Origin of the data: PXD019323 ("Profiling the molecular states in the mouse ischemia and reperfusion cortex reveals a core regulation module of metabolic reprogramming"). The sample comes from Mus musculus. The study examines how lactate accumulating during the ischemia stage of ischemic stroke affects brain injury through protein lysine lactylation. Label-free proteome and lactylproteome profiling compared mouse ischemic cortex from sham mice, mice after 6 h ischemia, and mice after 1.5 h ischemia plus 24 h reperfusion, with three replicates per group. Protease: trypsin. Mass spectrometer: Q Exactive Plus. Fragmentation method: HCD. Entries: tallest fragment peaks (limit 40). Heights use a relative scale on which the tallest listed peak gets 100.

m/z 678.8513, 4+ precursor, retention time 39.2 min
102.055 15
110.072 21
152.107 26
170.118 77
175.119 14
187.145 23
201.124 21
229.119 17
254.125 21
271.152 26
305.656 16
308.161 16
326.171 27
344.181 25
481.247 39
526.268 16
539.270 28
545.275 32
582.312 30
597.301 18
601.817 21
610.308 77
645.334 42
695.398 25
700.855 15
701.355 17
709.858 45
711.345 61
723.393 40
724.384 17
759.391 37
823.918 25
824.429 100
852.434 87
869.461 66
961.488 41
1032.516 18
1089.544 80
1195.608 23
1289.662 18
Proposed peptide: NRPGNALEK[hydroxyisobutyryl]EVESIGAHLNAYSTR, highly likely
Modified residues: hydroxyisobutyrylation on K9
Chemical formula: C115H186N36O40
Calculated mass: 2711.3627 Da
Precursor error: +4.9 ppm
Intensity explained: 84%
Bonds covered: 18 of 23
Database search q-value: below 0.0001
Taxon: Mus musculus
Measured neutral mass: 2711.376 Da
Interpreted peaks: y7 (824.429), b8 (852.434), y10 (1089.544), b6 (610.308), y6 (711.345), y13^2+ (709.858), y12^2+ (645.334), y8 (961.488), b7 (723.393), y8^2+ (481.247), y14^2+ (759.391), y10^2+ (545.275), a6 (582.312), b5 (539.270), int. EK[hydroxyisobutyryl]-H2O (326.171), b2 (271.152), a7 (695.398), int. EK[hydroxyisobutyryl] (344.181), y15^2+ (823.918), b10 (1195.608), imm H (110.072), y11^2+ (601.817), int. SI (201.124), b2-NH3 (254.125), y9 (1032.516), y5 (597.301), y12 (1289.662), y13-H2O^2+ iso1 (701.355), int. EV (229.119), b6^2+ (305.656), y4 (526.268), y13-H2O^2+ (700.855), imm E (102.055), y1 (175.119)